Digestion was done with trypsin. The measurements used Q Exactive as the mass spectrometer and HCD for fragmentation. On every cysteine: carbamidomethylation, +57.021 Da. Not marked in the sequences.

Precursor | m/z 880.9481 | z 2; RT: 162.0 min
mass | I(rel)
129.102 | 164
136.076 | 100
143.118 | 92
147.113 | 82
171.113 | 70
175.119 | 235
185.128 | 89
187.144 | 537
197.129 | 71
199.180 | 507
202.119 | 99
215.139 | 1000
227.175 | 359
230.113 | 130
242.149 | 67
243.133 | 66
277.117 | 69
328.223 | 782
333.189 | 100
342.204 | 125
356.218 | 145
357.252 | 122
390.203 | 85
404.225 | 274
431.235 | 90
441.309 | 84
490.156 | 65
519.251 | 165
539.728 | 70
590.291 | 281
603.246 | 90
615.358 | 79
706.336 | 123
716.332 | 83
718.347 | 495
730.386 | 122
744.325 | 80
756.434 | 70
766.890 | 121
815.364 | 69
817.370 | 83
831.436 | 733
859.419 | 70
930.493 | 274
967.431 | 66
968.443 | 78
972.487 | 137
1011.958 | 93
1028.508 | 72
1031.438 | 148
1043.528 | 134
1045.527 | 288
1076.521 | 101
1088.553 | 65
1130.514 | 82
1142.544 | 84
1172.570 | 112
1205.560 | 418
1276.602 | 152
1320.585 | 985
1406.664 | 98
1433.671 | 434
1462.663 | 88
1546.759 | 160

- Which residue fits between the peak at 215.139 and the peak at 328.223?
  A residue mass of 113.084, that of leucine or isoleucine (L/I), matches the observed gap of 113.084.

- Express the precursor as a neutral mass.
  Using (m/z − 1.00728) × 2, the mass is 1759.882 Da.

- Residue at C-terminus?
  It is arginine (R).

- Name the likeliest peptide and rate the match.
  TLLIDCDVIQADAGTR 99%

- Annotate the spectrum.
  {"y1": 175.119, "a2": 187.144, "b2-H2O": 197.129, "internal LL-CO": 199.180, "b2": 215.139, "internal LL": 227.175, "internal AGT": 230.113, "internal IQ": 242.149, "b3": 328.223, "y3": 333.189, "internal LID": 342.204, "y4": 404.225, "b4": 441.309, "y5": 519.251, "y6": 590.291, "y7": 718.347, "y8": 831.436, "y9": 930.493, "y10-NH3": 1028.508, "y10": 1045.527, "y11": 1205.560, "y12": 1320.585, "y13": 1433.671, "y14": 1546.759}

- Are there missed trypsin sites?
  Count: 0.

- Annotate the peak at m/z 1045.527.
  m/z 1045.527 = y10; the last 10 residues (DVIQADAGTR), charge 1+.

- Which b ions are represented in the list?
  b2, b3 and b4.

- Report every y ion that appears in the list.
  y1, y3, y4, y5, y6, y7, y8, y9, y10, y11, y12, y13 and y14.